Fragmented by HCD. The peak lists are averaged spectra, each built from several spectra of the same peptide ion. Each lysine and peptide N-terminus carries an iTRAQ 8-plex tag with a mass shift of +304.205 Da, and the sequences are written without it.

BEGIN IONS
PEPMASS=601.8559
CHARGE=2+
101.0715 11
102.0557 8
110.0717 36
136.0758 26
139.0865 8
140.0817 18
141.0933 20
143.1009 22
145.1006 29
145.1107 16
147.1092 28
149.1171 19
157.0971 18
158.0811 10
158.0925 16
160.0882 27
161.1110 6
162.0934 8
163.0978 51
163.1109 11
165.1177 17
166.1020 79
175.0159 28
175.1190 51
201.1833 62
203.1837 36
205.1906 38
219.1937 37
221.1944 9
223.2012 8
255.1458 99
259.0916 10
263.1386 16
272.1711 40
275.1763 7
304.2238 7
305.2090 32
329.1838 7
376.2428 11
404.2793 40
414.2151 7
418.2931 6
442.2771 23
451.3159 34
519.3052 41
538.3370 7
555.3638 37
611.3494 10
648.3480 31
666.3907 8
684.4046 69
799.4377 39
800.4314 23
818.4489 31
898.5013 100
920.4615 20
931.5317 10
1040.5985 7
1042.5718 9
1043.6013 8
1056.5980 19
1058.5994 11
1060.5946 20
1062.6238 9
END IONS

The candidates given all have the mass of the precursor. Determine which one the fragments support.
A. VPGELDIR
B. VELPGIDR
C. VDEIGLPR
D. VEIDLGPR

The peptide is VDEIGLPR (C). Ion matches (b and y): 3 for A, 3 for B, 11 for C and 7 for D.

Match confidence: 0.99
Annotation:
102.06: immonium E
158.09: y1-NH3+
175.12: y1+
255.15: y2-NH3+
272.17: y2+
305.21: intact tag
404.28: b1+
442.28: y4+
519.31: b2+
538.34: y5-NH3+
555.36: y5+
648.35: b3+
666.39: y6-H2O+
684.40: y6+
799.44: y7+
800.43: b5-H2O+
818.45: b5+
931.53: b6+